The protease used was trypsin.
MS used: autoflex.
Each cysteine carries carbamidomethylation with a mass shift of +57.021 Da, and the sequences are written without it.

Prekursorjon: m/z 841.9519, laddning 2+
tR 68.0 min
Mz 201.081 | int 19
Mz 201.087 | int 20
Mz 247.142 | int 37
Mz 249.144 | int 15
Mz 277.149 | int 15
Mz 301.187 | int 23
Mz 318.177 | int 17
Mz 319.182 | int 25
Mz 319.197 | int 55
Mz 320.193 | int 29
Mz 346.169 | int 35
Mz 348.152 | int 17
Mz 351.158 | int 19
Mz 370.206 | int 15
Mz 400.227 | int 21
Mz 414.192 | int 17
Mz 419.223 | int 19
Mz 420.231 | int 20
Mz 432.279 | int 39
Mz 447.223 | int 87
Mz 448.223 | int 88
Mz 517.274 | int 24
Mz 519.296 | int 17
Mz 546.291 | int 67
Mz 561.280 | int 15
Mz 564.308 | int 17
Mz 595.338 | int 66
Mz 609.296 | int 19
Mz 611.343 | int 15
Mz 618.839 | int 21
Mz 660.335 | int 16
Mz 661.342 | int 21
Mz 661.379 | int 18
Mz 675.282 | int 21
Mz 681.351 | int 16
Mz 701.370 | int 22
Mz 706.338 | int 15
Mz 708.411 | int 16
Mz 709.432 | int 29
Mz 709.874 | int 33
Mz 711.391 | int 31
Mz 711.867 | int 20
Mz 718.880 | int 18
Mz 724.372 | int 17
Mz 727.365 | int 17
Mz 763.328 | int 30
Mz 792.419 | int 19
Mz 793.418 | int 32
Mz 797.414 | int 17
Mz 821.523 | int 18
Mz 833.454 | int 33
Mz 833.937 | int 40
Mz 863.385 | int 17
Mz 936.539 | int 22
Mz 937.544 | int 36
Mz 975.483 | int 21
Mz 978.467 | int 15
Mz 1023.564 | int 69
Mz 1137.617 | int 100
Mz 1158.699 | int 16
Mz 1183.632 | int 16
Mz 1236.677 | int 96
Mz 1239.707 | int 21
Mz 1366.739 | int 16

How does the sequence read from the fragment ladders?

The precursor is at m/z 841.9519, its charge is 2+, and its neutral mass is 1681.889 Da.

In the y series, reading runs from the C-terminus and begins at water plus a proton (19.018):
y? 319.197: +300.179 = a gap, left open
y? 432.279: +113.082 = L/I
y? 595.338: +163.059 = Y
y? 821.523: +226.185 = a gap consistent with L/I + L/I
y? 936.539: +115.016 = D
y? 1023.564: +87.025 = S
y? 1137.617: +114.053 = N
y? 1236.677: +99.060 = V
From the last y ion up to MH+: 446.22 = a gap, left open

b series, N-terminal end first, starting from the mass of a proton (1.007):
b2 247.142: +246.135 = maybe F + V; order not shown
b3 318.177: +71.035 = A
b4 447.223: +129.046 = E
b5 546.291: +99.068 = V
b6 660.335: +114.044 = N
b? 975.483: +315.148 = a gap, left open

Joining the ladders at b 975.483 and y 821.523: 113.10 = L/I
Joining the ladders at b 975.483 and y 595.338: 113.08 = L/I

Partial sequence: (246.135 Da)AEVNSDLLYL(300.179 Da). Mass does not tell L from I, so L stands for either.

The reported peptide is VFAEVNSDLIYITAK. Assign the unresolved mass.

- VF: calculated 246.137, observed 246.135
- TAK: calculated 300.180, observed 300.179
Calculated mass 1681.893 Da; observed 1681.889 Da.

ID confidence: confident, 99%
Assigned peaks: y3 (319.197), y4 (432.279), y5 (595.338), y7 (821.523), y8 (936.539), y9 (1023.564), y10 (1137.617), y11 (1236.677), y11++ (618.839), y13++ (718.880), y14++ (792.419), b2 (247.142), b3 (318.177), b4 (447.223), b5 (546.291), b6 (660.335), b9 (975.483), y3-H2O (301.187), y13-H2O++ (709.874), prec-NH3++ (833.454), int. AE (201.087), int. FAE (348.152)